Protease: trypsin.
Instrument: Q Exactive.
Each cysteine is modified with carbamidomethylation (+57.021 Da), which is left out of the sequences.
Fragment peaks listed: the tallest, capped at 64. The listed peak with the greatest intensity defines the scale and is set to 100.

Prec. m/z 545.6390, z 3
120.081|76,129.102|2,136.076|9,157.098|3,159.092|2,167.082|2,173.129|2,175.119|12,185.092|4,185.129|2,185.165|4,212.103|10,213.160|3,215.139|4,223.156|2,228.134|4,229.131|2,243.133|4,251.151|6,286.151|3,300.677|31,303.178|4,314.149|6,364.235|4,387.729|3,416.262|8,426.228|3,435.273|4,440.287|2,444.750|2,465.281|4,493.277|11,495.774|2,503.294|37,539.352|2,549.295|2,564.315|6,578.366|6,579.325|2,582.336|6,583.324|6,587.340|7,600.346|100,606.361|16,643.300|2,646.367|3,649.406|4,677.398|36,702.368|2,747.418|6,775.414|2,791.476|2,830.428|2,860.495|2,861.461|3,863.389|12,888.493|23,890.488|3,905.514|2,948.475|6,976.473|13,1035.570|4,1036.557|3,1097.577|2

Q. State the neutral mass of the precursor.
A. Computed: 1633.895 Da. Method: (m/z − 1.00728) × 3.

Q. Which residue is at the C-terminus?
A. Arginine (R)

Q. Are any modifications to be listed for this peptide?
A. No reportable modification.

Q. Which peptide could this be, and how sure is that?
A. LELHLAPNFPSLQR (confidence 99%)

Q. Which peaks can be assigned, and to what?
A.
120.081  imm. F
157.098  internal PS-CO
167.082  internal PS-H2O
175.119  y1+
185.092  internal PS
185.129  internal LA
212.103  internal PN
215.139  a2+
223.156  internal LH-CO
243.133  b2+
251.151  internal LH
286.151  y2-NH3+
300.677  y5++
303.178  y2+
364.235  internal LHL
387.729  b7++
416.262  y3+
435.273  internal LHLA
444.750  b8++
465.281  a4+
493.277  b4+
503.294  y4+
578.366  a5+
582.336  y5-H2O+
583.324  y5-NH3+
600.346  y5+
606.361  b5+
649.406  a6+
677.398  b6+
747.418  y6+
860.495  a8+
861.461  y7+
888.493  b8+
1035.570  b9+

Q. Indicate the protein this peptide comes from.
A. Indolepyruvate ferredoxin oxidoreductase family protein (EHO51_02045, A0A3G8M3W8, Methylocystis rosea), residues 1040 to 1053; number of other genes with the same peptide: 1.

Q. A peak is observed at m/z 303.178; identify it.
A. m/z 303.178 is due to y2+, that is, the last 2 residues (QR), charge 1+.

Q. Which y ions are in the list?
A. y1, y2, y3, y4, y5, y6 and y7.

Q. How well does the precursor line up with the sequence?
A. Calculated m/z 545.6386 implies an error of +0.7 ppm.